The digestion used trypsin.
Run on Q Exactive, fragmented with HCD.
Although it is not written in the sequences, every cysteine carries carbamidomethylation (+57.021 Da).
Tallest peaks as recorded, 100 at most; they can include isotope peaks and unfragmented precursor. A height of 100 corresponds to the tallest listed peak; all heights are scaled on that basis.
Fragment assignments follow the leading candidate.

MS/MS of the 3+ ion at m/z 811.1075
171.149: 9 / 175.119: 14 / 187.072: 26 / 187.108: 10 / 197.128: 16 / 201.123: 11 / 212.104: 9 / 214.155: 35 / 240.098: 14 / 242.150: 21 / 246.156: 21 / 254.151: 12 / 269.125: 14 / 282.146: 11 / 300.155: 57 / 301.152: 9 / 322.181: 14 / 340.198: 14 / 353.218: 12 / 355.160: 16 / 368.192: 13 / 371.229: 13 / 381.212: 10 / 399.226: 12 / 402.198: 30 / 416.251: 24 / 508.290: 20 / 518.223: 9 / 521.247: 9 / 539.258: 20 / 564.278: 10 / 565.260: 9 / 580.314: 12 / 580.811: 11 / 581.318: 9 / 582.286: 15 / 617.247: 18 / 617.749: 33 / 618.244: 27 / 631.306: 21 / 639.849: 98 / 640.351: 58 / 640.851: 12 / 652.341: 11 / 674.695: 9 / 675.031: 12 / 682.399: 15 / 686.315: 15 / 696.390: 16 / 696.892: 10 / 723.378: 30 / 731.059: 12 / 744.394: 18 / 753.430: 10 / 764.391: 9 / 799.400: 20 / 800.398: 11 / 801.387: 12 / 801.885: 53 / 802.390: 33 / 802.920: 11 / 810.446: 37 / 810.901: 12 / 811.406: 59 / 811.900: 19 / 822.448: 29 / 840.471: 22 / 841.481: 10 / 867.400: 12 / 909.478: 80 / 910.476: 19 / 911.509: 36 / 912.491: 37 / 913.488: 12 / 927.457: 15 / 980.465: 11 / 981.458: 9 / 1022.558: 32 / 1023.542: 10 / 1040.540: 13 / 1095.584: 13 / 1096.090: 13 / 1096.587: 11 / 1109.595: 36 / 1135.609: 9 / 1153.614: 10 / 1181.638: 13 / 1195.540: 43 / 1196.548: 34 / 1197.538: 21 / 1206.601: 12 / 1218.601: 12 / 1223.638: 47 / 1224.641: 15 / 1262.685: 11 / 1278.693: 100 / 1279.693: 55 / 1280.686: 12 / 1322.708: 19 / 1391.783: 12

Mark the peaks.
| m/z | ion |
|---|---|
| 1278.693 | y14 |
| 639.849 | y14^2 |
| 640.351 | y14^2 isotope |
| 1279.693 | y14 isotope |
| 911.509 | y9 |
| 214.155 | a2 |
| 822.448 | y8-18 |
| 840.471 | y8 |
| 242.150 | b2 |
| 246.156 | y2 |
| 631.306 | int. PEQYI |
| 744.394 | int. PEQYII |
| 696.390 | y15^2 |
| 355.160 | int. PEQ |
| 927.457 | b8 |
| 682.399 | y6 |
| 686.315 | int. PAPEQY |
| 175.119 | y1 |
| 322.181 | b3-17 |
| 269.125 | int. PGGG |
| 1096.090 | y22^2 isotope |
| 368.192 | int. PGGGV |
| 1181.638 | y13 |
| 1040.540 | b9 |
| 1095.584 | y22^2 |
| 640.851 | y14^2 2nd isotope |
| 1280.686 | y14 2nd isotope |
| 1391.783 | y15 |
| 1096.587 | y22^2 2nd isotope |
| 841.481 | y8 isotope |
| 753.430 | y7 |
| 696.892 | y15^2 isotope |
| 1153.614 | b10 |
| 764.391 | b7 |
| 212.104 | int. PGG |
| 518.223 | int. PEQY |
| 1135.609 | b10-18 |

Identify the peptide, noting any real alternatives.
QLPAPEQYIIPGGGVASASLHVAR (confidence 0.99)